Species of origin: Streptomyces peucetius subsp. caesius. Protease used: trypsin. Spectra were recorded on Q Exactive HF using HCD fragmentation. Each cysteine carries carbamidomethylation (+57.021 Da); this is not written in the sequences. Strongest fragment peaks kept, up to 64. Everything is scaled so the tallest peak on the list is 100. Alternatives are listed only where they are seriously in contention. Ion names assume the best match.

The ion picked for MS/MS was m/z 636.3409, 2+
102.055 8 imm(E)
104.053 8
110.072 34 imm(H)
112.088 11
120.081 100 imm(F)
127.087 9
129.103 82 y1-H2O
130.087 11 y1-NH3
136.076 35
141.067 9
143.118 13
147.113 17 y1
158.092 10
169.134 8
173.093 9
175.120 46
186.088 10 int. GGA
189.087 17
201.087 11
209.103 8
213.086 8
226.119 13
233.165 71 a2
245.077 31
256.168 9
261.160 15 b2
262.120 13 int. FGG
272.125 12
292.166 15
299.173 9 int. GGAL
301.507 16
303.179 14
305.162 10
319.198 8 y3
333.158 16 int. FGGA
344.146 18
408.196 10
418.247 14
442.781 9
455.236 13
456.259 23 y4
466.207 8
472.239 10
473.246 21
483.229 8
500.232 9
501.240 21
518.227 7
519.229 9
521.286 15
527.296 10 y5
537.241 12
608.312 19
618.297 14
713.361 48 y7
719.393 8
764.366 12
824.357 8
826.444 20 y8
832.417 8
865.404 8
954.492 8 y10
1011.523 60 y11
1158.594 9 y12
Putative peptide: IFGGALGEAHATK (99%)
PTMs: none; Error: +0.2 ppm; Backbone bonds with an ion: 9 of 12; Order taken from the database: G4-A5, G7-E8, A11-T12